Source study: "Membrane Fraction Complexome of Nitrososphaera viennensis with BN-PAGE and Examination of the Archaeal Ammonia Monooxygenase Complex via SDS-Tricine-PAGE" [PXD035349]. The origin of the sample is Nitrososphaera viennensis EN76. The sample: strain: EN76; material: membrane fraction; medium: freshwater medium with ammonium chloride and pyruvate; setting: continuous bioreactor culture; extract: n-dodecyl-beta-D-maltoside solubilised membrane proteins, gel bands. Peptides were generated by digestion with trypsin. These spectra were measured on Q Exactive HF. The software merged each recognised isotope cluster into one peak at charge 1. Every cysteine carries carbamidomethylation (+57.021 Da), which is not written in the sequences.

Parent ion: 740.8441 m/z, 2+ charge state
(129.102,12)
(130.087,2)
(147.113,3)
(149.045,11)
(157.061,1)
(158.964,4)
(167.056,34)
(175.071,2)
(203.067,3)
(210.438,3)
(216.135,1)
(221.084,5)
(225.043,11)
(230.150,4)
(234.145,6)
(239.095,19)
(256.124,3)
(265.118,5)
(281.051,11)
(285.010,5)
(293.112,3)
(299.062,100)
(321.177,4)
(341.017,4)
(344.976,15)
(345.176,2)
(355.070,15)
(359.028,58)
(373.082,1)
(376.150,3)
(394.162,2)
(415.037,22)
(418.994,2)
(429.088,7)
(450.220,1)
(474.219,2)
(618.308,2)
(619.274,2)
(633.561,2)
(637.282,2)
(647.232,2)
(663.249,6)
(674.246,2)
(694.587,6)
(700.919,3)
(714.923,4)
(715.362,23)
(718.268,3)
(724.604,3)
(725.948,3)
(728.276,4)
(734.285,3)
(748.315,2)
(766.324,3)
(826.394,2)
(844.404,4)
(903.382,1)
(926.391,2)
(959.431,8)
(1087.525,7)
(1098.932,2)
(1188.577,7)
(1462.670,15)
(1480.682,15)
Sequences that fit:
* EYTKDEPPAESSK, almost certain
Mods: none
Calculated monoisotopic mass: 1479.6729 Da
Error: +0.5 ppm
Matched intensity: 23%
Bond coverage: 10 of 12
Taxon: Nitrososphaera viennensis
Measured neutral mass: 1479.674 Da
Order not fixed by the main ion series: E1-Y2, P8-A9
Peak identities:
ion	m/z
y1-H2O	129.102
y1-NH3	130.087
y1	147.113
y2-H2O	216.135
y2	234.145
a2	265.118
b2	293.112
y3	321.177
b3-H2O	376.150
b3	394.162
y4	450.220
y6	618.308
b5-H2O	619.274
b5	637.282
y7	715.362
b6-H2O	748.315
b6	766.324
y8-H2O	826.394
y8	844.404
y9	959.431
y10	1087.525
y11	1188.577
parent	1480.682